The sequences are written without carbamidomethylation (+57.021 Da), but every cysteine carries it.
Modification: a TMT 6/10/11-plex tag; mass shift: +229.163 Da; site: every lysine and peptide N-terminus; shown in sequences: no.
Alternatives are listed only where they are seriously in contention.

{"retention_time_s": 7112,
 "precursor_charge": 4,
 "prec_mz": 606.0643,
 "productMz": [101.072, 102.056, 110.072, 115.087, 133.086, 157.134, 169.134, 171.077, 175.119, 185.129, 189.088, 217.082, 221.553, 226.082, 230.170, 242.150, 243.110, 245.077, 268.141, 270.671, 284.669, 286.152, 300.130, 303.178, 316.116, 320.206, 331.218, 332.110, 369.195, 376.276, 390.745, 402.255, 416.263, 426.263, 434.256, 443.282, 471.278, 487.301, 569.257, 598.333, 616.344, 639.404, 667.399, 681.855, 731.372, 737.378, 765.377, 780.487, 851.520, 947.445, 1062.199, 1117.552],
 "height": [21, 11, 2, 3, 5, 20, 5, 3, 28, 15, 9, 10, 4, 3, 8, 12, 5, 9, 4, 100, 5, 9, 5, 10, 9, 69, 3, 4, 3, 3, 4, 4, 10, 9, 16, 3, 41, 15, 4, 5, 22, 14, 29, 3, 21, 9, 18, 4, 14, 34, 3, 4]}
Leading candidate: TAS(+79.97)PVIALQNGLSEDEALQR, 0.99
Mods: phosphorylation on S3
Elemental formula: C97[13C]4H171N27[15N]O38P
Theoretical neutral mass: 2420.2151 Da
Precursor mass error: +5.3 ppm
Matched intensity: 62%
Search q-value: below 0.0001
Protein: AN1-type zinc finger protein 2B (Zfand2b, Q91X58)
Species: Mus musculus
Precursor neutral mass: 2420.228 Da
Stretches of unproven order: P4-V5, I6-N10, G11-L12, S13-E14
Peak annotations: 175.119 [y1] | 303.178 [y2] | 416.263 [y3] | 487.301 [y4] | 616.344 [y5] | 731.372 [y6] | 947.445 [y8] | 1117.552 [y10] | 331.218 [b1] | 402.255 [b2] | 569.257 [b3] | 765.377 [b5] | 286.152 [y2-NH3] | 598.333 [y5-H2O] | 471.278 [b3-H3PO4] | 667.399 [b5-H3PO4] | 780.487 [b6-H3PO4] | 851.520 [b7-H3PO4] | 737.378 [a5] | 157.134 [int(IA-CO)] | 185.129 [int(IA)] | 189.088 [int(SE-CO)] | 217.082 [int(SE)] | 242.150 [int(LQ)] | 243.110 [int(QN)] | 245.077 [int(ED)] | 300.130 [int(QNG)] | 316.116 [int(DEA)] | 332.110 [int(SED)] | 101.072 [imm Q] | 102.056 [imm E] | 230.170 [intact tag]

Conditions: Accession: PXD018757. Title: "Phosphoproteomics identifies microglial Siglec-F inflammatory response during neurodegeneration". Derived from Mus musculus. Sample conditions: method: TMT labelled, phosphopeptide enrichment, LC-MS/MS. The protease here was trypsin. MS2 fragmentation method: HCD.